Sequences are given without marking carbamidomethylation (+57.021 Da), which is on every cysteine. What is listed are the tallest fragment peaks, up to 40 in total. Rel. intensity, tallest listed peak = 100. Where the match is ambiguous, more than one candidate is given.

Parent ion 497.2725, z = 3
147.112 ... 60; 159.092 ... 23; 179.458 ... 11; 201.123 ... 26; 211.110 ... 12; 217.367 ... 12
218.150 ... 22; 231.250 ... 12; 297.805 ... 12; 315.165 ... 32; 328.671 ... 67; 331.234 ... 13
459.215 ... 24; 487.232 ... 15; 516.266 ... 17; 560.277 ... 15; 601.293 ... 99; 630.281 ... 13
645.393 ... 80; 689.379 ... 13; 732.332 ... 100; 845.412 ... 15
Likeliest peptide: ISREDMISNLIAK (99%)
Modifications: none; Formula: C63H112N18O21S; Intensity explained: 64%; Backbone bonds with an ion: 7 of 12; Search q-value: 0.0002; Protein match: Nucleolar protein 14 (nol-14, Q9N3Q9); Organism: Caenorhabditis elegans; Observed mass: 1488.796 Da; Stretches of unproven order: I1-S2, R3-D5, S8-L10
Identified fragments: 147.112 (y1); 201.123 (b2); 218.150 (y2); 315.165 (internal ISN); 331.234 (y3); 601.293 (b5); 645.393 (y6); 732.332 (b6); 845.412 (b7)

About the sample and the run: Sample organism: Caenorhabditis elegans. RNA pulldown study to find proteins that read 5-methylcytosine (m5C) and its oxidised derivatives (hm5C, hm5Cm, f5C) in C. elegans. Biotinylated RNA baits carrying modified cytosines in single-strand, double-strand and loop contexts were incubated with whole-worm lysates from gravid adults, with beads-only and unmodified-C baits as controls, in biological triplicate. The sample: material: whole worm lysate, RNA bait pulldown; time: gravid adult; medium: NGM plates with E. coli HB101. Proteins were proteolysed with trypsin. Instrument of acquisition: Q Exactive. Where isotope peaks gave a fragment's charge, it was converted to its singly charged m/z.